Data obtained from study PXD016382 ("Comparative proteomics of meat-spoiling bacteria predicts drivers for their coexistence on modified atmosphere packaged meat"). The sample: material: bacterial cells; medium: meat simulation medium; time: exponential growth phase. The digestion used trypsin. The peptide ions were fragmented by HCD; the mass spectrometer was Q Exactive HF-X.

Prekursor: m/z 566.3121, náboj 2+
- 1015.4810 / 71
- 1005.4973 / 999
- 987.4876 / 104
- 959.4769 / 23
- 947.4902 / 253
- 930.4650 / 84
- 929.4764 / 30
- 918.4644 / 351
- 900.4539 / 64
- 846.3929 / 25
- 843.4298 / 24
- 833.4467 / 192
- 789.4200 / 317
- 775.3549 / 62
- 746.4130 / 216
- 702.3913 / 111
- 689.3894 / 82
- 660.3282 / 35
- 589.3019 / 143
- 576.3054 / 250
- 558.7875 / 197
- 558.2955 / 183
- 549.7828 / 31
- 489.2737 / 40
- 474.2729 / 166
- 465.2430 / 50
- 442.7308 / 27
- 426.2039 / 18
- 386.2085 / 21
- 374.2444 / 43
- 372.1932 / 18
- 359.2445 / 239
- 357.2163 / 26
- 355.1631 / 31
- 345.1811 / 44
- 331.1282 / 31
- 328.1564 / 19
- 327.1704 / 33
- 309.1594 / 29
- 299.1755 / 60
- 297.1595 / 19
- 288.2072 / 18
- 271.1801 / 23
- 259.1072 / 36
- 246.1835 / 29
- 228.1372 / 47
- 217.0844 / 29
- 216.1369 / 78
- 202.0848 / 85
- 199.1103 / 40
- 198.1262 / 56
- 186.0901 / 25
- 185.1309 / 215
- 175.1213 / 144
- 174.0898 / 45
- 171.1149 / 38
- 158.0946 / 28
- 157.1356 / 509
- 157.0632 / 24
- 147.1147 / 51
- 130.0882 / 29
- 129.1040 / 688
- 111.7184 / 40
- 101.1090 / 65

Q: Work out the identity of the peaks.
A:
147.1147: y1 +K
246.1835: y2 +V
374.2444: y3 +Q
489.2737: y4 +D
576.3054: y5 +S
689.3894: y6 +I
746.4130: y7 +G
833.4467: y8 +S
947.4902: y9 +N
185.1309: b2 +AL
299.1755: b3 +N
386.2085: b4 +S
129.1040: y1-18
130.0882: y1-17
357.2163: y3-17
558.2955: y5-18
929.4764: y9-18
930.4650: y9-17
465.2430: y9-18^2
426.2039: b5-17
157.1356: a2
271.1801: a3
259.1072: int(NSG)
331.1282: int(SDQ)
372.1932: int(LNSG)
101.1090: immonium K

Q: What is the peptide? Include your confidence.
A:
1. ALNSGISDQVK: 99%
Another precursor seems to contribute: KSESLDDALR, 2+, precursor 567.30. Ions: y1 175.1213, b2 216.1369, y2 288.2072, b3 345.1811, y3 359.2445, y4 474.2729, y5 589.3019, b6 660.3282, y6 702.3913, b7 775.3549, y7 789.4200, b8 846.3929, y8 918.4644, b9 959.4769, y9 1005.4973